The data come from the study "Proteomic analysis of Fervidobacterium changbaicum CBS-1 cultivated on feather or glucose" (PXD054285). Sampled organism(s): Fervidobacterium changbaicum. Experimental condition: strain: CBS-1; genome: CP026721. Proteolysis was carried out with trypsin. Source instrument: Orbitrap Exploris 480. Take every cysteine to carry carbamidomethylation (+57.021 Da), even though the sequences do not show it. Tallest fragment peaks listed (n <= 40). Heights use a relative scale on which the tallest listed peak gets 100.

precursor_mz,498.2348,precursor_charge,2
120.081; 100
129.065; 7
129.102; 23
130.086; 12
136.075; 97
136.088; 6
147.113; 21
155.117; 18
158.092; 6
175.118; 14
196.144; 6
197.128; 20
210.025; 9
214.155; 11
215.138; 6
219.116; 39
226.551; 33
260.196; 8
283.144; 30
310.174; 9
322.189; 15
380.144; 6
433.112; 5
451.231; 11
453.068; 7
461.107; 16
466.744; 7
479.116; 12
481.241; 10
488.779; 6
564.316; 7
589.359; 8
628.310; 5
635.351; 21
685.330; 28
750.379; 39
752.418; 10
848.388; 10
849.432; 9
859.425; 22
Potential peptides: {"FYGFGNYK": "confident, 99%"}
Modifications: none
Elemental formula: C50H62N10O12
Backbone bonds with an ion: 6 of 7
From protein: Sugar ABC transporter permease (CBS1_09105, A0ABX5QTU4)
Specificity: one end was not made by the enzyme
Residues the ladder does not order: G5-N6
Assignments:
* 120.081 = F immonium
* 129.102 = y_1-H2O
* 130.086 = y_1-NH3
* 136.075 = Y immonium
* 147.113 = y_1
* 283.144 = a_2
* 310.174 = y_2
* 481.241 = y_4
* 628.310 = y_5
* 685.330 = y_6
* 848.388 = y_7